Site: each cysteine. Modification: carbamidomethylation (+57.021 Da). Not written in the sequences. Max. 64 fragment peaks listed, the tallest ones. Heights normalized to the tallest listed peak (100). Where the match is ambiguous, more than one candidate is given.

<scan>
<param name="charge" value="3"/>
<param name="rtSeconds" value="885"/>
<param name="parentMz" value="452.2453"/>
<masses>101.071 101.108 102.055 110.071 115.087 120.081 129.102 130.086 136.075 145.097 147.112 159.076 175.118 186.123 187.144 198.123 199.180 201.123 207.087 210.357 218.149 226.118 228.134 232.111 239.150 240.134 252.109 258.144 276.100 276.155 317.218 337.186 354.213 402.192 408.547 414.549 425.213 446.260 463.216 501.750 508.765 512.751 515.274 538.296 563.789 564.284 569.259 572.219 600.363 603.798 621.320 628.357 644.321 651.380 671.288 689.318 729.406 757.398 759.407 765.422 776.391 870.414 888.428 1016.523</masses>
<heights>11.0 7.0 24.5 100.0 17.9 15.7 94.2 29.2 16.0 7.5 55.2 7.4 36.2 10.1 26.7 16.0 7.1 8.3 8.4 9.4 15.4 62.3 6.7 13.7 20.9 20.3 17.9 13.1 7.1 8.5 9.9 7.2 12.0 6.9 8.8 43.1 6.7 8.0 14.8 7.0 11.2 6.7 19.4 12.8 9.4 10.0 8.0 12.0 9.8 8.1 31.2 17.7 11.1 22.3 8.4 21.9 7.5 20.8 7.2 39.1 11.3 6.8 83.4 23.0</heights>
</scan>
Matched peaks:
| m/z | ion |
|---|---|
| 147.11 | y1 |
| 218.15 | y2 |
| 317.22 | y3 |
| 446.26 | y4 |
| 888.43 | y8 |
| 1016.52 | y9 |
| 508.77 | y9²⁺ |
| 621.32 | y11²⁺ |
| 414.55 | y11³⁺ |
| 651.38 | b6 |
| 129.10 | y1-H2O |
| 130.09 | y1-NH3 |
| 201.12 | y2-NH3 |
| 870.41 | y8-H2O |
| 563.79 | y10-H2O²⁺ |
| 564.28 | y10-NH3²⁺ |
| 354.21 | internal PQK |
| 538.30 | internal PQKPS |
| 572.22 | internal PSEEE |
| 671.29 | internal PSEEEV |
| 101.07 | imm(Q) |
| 101.11 | imm(K) |
| 102.06 | imm(E) |
Likeliest peptide: IPQKPSEEEVAK, secure, 99%
Calculated monoisotopic mass: 1353.7140 Da | Mass error: +0.1 ppm | Share of listed intensity explained: 44% | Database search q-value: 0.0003 | Precursor neutral mass: 1353.714 Da | Order taken from the database: P2-Q3, P5-S6

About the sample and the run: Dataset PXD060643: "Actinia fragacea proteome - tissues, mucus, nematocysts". Organism: Actinia fragacea. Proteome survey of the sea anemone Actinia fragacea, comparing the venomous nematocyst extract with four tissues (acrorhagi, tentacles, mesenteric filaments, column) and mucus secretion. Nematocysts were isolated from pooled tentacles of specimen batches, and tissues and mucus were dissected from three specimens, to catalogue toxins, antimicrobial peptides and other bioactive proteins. Recorded for this sample: extract: SDT buffer protein extract, trypsin digest. The digesting enzyme was trypsin. Recorded with HCD fragmentation (instrument: Q Exactive HF).